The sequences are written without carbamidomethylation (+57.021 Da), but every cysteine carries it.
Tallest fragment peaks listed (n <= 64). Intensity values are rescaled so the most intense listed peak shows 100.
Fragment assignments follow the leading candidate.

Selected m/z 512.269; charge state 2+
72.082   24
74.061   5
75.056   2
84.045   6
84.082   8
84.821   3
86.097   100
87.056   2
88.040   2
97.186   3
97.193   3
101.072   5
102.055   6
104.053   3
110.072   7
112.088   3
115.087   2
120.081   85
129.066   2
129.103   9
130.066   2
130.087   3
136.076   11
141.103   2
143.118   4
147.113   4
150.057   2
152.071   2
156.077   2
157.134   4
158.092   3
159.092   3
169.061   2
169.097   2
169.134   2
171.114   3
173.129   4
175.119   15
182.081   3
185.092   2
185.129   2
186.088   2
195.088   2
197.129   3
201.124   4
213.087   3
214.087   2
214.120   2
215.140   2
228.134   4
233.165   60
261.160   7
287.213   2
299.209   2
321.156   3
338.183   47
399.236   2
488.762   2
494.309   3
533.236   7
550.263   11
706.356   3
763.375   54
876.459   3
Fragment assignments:
175.119: y1
338.183: y2
550.263: y4
706.356: y6
763.375: y7
876.459: y8
261.160: b2
158.092: y1-17
321.156: y2-17
533.236: y4-17
233.165: a2
143.118: internal IG-28
169.134: internal VP-28
171.114: internal IG
185.092: internal PD-28
197.129: internal VP
213.087: internal PD
214.120: internal GGV
228.134: internal IGG
72.082: Imm-V
86.097: Imm-L/I
88.040: Imm-D
112.088: Imm-R-17
120.081: Imm-F
136.076: Imm-Y
Proposed sequence: FIGGVPDYR, firm, 99%
Modifications: none
Calculated monoisotopic mass: 1022.5185 Da
Share of listed intensity explained: 79%
Backbone bonds with an ion: 6 of 8
Observed mass: 1022.523 Da

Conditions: Proteins were proteolysed with trypsin. Acquisition instrument: Q Exactive HF.